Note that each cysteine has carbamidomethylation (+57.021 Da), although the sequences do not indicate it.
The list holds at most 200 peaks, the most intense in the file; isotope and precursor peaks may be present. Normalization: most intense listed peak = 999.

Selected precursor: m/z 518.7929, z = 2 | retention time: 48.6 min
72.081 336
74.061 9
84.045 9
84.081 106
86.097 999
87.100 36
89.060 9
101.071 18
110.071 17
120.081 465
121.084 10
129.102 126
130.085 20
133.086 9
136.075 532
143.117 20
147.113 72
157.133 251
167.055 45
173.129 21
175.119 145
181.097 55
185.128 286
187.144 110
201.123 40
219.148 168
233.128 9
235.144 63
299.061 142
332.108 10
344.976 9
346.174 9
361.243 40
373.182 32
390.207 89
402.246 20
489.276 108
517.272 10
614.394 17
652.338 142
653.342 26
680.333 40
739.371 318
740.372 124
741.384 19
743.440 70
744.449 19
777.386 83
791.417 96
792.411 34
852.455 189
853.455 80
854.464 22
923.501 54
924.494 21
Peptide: LALSYVSQR
Certainty: firm
PTMs: none
Calculated monoisotopic mass: 1035.5713 Da
Matched intensity: 65%
Observed mass: 1035.571 Da
Peak annotations:
imm(V)	72.081
imm(Q-NH3)	84.045
imm(L/I)	86.097
imm(L/I) 13C	87.100
imm(Q)	101.071
imm(Y)	136.075
a2	157.133
int(LS-CO)	173.129
y1	175.119
b2	185.128
int(LS)	201.123
y3-NH3	373.182
y3	390.207
y4	489.276
y5	652.338
y5 13C	653.342
y6	739.371
y6 13C	740.372
y7	852.455
y7 13C	853.455
y7 13C2	854.464

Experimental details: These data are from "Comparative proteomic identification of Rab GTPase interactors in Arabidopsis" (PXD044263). organism=Arabidopsis thaliana. The sample: strain: Col-0; material: roots; treatment: naphthyl acetic acid; dose: 5 µM; time: 3 days after treatment (17 days growth); medium: 0.3x Murashige and Skoog, 1% sucrose, liquid; extract: anti-GFP co-immunoprecipitation of crosslinked microsomes. For digestion, trypsin was used. Measurements were performed with Q Exactive as the instrument.